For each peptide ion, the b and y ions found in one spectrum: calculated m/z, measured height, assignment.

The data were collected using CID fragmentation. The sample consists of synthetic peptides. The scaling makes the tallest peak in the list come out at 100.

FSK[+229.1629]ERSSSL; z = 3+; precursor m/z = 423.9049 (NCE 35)
132.102 4 y1
219.134 4 y2
235.108 3 b2
306.166 1 y3
361.208 2 b4^2
393.198 2 y4
439.258 9 b5^2
482.774 5 b6^2
518.303 23 y7^2
526.290 22 b7^2
549.299 2 y5
561.819 20 y8^2
569.806 100 b8^2
678.342 3 y6

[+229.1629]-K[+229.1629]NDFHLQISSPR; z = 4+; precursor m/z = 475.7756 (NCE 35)
272.172 2 y2
359.204 4 y3
367.547 17 b5^3
400.735 4 y7^2
405.241 9 b6^3
408.753 100 b3^2
438.558 8 y11^3
446.236 18 y4
447.927 44 b7^3
469.264 2 y8^2
482.287 11 b4^2
485.622 4 b8^3
514.633 2 b9^3
542.799 29 y9^2
543.644 24 b10^3
550.816 46 b5^2
559.320 25 y5
575.994 1 b11^3
607.358 20 b6^2
671.388 6 b7^2
687.378 14 y6
800.462 6 y7

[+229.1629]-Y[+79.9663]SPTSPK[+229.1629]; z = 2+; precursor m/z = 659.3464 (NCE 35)
331.208 6 y4^2
376.276 41 y1
473.328 100 y2
560.232 34 b2
758.461 32 y5
845.493 35 y6
942.417 11 b6

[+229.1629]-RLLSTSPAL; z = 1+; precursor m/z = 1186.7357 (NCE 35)
386.271 33 b1
387.224 8 y4
499.355 14 b2
612.439 19 b3
688.388 3 y7
699.471 16 b4
800.519 22 b5
801.472 20 y8
887.551 59 b6
984.604 14 b7
1055.641 100 b8

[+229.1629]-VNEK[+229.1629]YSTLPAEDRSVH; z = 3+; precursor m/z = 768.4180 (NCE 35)
329.239 7 b1
342.177 3 y3
443.282 3 b2
465.295 7 b4^2
498.278 23 y4
546.826 17 b5^2
572.324 10 b3
590.342 17 b6^2
613.305 20 y5
640.866 60 b7^2
687.836 3 y12^2
697.408 100 b8^2
742.348 7 y6
745.935 13 b9^2
781.453 10 b10^2
845.974 33 b11^2
866.465 10 y13^2
903.488 53 b12^2
910.438 67 y8
930.986 3 y14^2
981.538 7 b13^2
988.008 10 y15^2
1023.522 7 y9
1025.054 7 b14^2
1074.589 67 b15^2
1124.569 3 y10
1211.601 10 y11
1393.809 3 b8